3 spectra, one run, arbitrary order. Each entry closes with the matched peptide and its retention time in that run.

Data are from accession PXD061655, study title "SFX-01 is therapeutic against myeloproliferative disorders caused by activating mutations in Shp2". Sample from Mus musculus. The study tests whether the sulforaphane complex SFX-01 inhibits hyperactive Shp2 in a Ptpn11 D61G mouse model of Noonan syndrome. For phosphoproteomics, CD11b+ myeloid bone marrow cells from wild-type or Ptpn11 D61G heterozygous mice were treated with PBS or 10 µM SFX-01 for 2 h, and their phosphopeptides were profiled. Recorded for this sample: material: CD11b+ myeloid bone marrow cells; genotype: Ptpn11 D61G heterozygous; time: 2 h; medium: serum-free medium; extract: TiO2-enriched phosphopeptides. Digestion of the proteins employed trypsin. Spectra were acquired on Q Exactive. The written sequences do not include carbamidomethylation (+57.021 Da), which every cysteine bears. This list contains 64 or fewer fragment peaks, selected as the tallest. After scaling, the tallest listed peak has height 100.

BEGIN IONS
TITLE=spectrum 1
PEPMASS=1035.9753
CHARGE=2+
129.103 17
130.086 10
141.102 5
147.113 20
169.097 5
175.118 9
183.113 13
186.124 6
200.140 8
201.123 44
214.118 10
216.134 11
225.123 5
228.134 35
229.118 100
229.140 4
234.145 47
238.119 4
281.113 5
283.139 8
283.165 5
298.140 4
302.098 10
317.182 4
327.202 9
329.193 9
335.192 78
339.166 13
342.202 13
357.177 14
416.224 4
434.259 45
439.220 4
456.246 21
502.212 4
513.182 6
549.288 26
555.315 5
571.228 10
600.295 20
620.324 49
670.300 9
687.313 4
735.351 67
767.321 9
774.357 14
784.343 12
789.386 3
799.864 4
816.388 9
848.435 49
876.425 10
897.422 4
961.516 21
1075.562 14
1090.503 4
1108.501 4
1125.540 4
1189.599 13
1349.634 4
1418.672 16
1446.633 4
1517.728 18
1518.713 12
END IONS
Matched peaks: 147.11 y1+ | 234.15 y2+ | 335.19 y3+ | 434.26 y4+ | 549.29 y5+ | 620.32 y6+ | 735.35 y7+ | 848.44 y8+ | 961.52 y9+ | 1075.56 y10+ | 1189.60 y11+ | 1349.63 y12+ | 229.12 b2+ | 342.20 b3+ | 456.25 b4+ | 555.32 b5+ | 129.10 y1-H2O+ | 130.09 y1-NH3+ | 216.13 y2-H2O+ | 317.18 y3-H2O+ | 1517.73 y14-H3PO4+ | 816.39 y15-H3PO4++ | 439.22 b4-NH3+ | 1125.54 b10-H3PO4+ | 201.12 a2+ | 186.12 int(NV-CO) | 200.14 int(LN-CO) | 214.12 int(NV) | 228.13 int(LN) | 302.10 int(DAD) | 327.20 int(LNV) | 339.17 int(ELN-H2O) | 357.18 int(ELN)
Rank 1: VELNVS[Phospho]CNNLLDADVTSK (confidence 99%)
RT (min): 58.5

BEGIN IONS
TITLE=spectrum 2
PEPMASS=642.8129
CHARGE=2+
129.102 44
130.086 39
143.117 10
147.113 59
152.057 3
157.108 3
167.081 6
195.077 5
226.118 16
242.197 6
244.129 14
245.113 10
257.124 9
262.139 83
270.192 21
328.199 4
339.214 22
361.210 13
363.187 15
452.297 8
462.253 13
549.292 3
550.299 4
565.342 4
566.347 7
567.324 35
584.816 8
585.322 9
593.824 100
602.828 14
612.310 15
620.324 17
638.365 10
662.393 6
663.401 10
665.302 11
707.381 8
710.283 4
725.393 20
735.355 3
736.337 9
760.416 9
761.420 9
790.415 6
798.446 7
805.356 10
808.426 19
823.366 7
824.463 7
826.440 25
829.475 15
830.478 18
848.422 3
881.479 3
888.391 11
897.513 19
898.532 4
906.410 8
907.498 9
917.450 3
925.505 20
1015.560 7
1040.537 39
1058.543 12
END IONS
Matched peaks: 147.11 y1+ | 262.14 y2+ | 361.21 y3+ | 462.25 y4+ | 549.29 y5+ | 620.32 y6+ | 735.36 y7+ | 848.42 y8+ | 270.19 b2+ | 665.30 b5+ | 736.34 b6+ | 823.37 b7+ | 129.10 y1-H2O+ | 130.09 y1-NH3+ | 244.13 y2-H2O+ | 245.11 y2-NH3+ | 917.45 y9-H3PO4+ | 339.21 b3-H3PO4+ | 452.30 b4-H3PO4+ | 567.32 b5-H3PO4+ | 638.37 b6-H3PO4+ | 725.39 b7-H3PO4+ | 805.36 b7-H2O+ | 826.44 b8-H3PO4+ | 906.41 b8-H2O+ | 925.51 b9-H3PO4+ | 1040.54 b10-H3PO4+ | 242.20 a2+ | 593.82 parent-H3PO4++
Rank 1: RLS[Phospho]LDASTVDK (confidence 99%)
RT (min): 39.8

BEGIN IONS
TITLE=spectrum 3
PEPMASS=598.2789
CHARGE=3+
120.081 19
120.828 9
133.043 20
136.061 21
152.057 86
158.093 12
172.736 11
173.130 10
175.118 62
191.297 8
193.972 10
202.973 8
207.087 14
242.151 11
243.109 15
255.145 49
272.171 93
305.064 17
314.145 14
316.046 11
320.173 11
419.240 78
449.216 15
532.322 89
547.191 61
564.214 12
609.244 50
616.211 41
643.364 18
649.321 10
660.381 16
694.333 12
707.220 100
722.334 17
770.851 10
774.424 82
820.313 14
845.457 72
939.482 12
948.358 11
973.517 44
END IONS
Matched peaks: 175.12 y1+ | 272.17 y2+ | 419.24 y3+ | 532.32 y4+ | 660.38 y5+ | 774.42 y6+ | 845.46 y7+ | 973.52 y8+ | 305.06 b2+ | 547.19 b4+ | 707.22 b5+ | 820.31 b6+ | 948.36 b7+ | 158.09 y1-NH3+ | 255.15 y2-NH3+ | 643.36 y5-NH3+ | 207.09 b2-H3PO4+ | 320.17 b3-H3PO4+ | 449.22 b4-H3PO4+ | 609.24 b5-H3PO4+ | 722.33 b6-H3PO4+ | 242.15 int(IQ) | 243.11 int(NQ) | 314.15 int(QAN) | 120.08 imm F | 133.04 imm C(cam)
Rank 1: HS[Phospho]LECIQANQIFPR (confidence 99%)
RT (min): 51.0